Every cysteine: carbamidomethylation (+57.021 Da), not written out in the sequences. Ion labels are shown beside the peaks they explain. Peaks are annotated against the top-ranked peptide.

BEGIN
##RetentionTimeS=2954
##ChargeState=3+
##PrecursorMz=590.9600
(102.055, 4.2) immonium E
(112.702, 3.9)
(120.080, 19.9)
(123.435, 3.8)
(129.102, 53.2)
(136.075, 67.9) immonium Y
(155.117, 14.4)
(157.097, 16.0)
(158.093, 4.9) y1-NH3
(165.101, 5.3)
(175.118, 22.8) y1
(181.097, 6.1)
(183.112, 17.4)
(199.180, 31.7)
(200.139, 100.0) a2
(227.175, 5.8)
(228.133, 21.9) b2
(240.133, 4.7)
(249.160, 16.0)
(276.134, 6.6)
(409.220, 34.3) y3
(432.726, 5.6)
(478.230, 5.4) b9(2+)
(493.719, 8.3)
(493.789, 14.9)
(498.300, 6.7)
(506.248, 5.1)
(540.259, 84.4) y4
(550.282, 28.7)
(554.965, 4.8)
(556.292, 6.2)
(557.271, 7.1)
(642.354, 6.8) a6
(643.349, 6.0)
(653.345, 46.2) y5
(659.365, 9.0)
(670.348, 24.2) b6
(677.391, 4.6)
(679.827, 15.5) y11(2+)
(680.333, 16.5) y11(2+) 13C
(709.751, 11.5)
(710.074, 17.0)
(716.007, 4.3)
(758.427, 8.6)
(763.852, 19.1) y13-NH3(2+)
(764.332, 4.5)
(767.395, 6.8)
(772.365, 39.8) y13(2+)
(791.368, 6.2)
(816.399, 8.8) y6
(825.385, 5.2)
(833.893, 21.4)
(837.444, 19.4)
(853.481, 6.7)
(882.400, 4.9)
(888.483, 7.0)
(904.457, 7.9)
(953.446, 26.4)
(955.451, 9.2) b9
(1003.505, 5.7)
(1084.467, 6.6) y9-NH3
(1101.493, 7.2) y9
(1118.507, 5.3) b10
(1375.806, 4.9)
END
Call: NLGQKENGNYIMYAR
Estimated confidence: 99%
Alternative assignments: none close
Modifications: none
Calculated monoisotopic mass: 1769.8519 Da
Precursor error: +3.5 ppm
Bond coverage: 8 of 14
Protein: Disintegrin and metalloproteinase domain-containing protein 10 (ADAM10, O14672)
Species: Homo sapiens
Neutral mass: 1769.858 Da
Order taken from the database: N1-L2, G3-Q4, K5-E6, N7-N9, Y13-A14

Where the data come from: Source organism: Homo sapiens. Recorded for this sample: clinical group: acute myeloid leukemia; method: Q Exactive LC-MS/MS. Enzymatic digestion was performed using trypsin. Peptides were fragmented with HCD.